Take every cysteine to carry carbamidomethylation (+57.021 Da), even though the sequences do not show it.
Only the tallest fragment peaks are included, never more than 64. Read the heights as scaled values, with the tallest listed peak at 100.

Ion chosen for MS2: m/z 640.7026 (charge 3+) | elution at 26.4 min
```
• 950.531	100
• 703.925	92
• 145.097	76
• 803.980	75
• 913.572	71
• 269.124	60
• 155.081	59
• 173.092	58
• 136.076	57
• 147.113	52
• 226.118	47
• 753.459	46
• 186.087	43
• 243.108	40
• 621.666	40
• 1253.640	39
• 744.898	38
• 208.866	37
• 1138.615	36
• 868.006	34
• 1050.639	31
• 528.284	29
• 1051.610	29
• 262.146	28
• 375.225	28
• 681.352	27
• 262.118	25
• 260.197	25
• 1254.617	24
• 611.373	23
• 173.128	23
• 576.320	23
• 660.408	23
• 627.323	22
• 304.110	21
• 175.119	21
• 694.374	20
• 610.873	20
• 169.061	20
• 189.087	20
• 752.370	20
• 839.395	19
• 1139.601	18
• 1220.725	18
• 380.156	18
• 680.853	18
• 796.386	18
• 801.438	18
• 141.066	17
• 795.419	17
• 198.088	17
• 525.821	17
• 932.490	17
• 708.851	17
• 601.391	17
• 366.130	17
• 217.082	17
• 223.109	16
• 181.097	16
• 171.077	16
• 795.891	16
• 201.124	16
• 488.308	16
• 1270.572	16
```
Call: ANGATVSVGIHPSKVEIIK - 99%
Chemical formula: C85H146N24O26; Calculated mass: 1919.0840 Da; Intensity explained: 32%; Backbone bonds with an ion: 12 of 18; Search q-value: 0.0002
Matched peaks: 147.113 = y1; 169.061 = b2-NH3; 186.087 = b2; 243.108 = b3; 260.197 = y2; 525.821 = y9++; 601.391 = y5; 610.873 = y11++; 611.373 = y11++ isotope; 660.408 = y12++; 703.925 = y13++; 753.459 = y14++; 803.980 = y15++; 868.006 = y17++; 913.572 = y8; 1050.639 = y9; 1220.725 = y11
Apparently also in the isolation window: ATASSSYDSTPDHLIIDK [z=3] - 173.092 = b2; 375.225 = y3; 488.308 = y4; 950.531 = y8; 1138.615 = y10; 1253.640 = y11

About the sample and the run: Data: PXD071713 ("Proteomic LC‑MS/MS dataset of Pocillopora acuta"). Species: Pocillopora acuta. Proteolysis: trypsin. The fragmentation method was HCD, and the measurements were made on Q Exactive HF.